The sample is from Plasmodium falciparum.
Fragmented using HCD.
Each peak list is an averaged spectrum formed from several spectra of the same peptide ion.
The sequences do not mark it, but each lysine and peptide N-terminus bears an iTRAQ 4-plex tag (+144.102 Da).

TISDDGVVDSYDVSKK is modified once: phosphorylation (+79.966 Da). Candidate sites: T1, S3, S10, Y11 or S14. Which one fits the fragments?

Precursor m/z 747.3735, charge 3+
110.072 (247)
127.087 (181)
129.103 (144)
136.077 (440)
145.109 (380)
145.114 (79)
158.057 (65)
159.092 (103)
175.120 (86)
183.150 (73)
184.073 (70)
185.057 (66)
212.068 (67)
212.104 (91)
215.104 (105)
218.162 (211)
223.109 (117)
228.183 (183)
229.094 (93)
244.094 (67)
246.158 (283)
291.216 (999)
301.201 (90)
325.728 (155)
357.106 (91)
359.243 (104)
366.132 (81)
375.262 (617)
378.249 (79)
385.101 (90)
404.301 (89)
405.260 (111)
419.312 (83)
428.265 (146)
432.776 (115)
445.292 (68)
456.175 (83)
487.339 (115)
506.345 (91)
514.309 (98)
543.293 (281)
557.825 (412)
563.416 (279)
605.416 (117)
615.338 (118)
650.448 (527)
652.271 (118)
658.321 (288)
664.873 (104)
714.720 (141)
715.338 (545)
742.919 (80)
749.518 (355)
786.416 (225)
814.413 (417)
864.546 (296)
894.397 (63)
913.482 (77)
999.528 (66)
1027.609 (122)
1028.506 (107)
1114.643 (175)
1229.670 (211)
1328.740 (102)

b1 at 246.158 and b2 at 359.243 can be matched with the modification on S3, but not with it on T1. When tested against y7++ at 557.825, y7 at 1114.643 and y8 at 1229.670, the placement at S3 holds and the placement at S10 does not. The assignment to S3 agrees with y7++ at 557.825, y7 at 1114.643 and y8 at 1229.670, while the assignment to Y11 does not. Site = S3; peptide = TIS[+79.9663]DDGVVDSYDVSKK.

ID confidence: 99%
Peak labels:
m/z 291.216: y1
m/z 375.262: y4++
m/z 715.338: b6-H3PO4
m/z 650.448: y3
m/z 136.077: imm. Y
m/z 814.413: b7-H3PO4
m/z 557.825: y7++
m/z 145.109: tag ion
m/z 749.518: y4
m/z 864.546: y5
m/z 658.321: b5-H3PO4
m/z 246.158: b1
m/z 543.293: b4-H3PO4
m/z 563.416: y2
m/z 1229.670: y8
m/z 218.162: a1
m/z 1114.643: y7
m/z 325.728: y3++
m/z 428.265: b3-H3PO4
m/z 714.720: p-H3PO4+++
m/z 1027.609: y6
m/z 615.338: y8++
m/z 432.776: y5++
m/z 1028.506: b9-H3PO4
m/z 215.104: int(VD)
m/z 359.243: b2
m/z 664.873: y9++
m/z 1328.740: y9
m/z 514.309: y6++
m/z 366.132: int(DSY)
m/z 742.919: y11++
m/z 913.482: b8-H3PO4